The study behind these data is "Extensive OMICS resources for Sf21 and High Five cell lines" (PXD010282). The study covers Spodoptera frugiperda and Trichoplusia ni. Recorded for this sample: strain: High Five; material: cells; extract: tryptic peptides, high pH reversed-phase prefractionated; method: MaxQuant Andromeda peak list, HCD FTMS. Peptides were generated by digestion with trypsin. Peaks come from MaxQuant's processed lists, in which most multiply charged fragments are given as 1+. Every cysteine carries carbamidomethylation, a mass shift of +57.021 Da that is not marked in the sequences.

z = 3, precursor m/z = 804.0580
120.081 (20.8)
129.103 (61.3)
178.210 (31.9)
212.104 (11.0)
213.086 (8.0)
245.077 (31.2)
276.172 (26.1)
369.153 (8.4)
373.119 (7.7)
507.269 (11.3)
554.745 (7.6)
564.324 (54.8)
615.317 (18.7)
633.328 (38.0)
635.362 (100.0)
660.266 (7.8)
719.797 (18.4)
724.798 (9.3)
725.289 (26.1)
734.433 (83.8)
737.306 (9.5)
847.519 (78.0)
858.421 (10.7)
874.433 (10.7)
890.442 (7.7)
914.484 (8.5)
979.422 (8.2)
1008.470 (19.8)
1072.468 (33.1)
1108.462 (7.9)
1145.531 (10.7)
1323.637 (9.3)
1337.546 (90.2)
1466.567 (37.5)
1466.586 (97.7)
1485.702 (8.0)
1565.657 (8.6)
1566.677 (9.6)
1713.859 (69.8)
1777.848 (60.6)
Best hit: EDFKLPTGTVLHFSEGTEQM[+15.9949]K (low, 60%)
Fragment matches: {"1072.468": "y9", "1777.848": "y16", "245.077": "b2", "633.328": "b5", "129.103": "y1-H2O", "1008.470": "y9-CH4SO", "615.317": "b5-H2O", "120.081": "Imm-F"}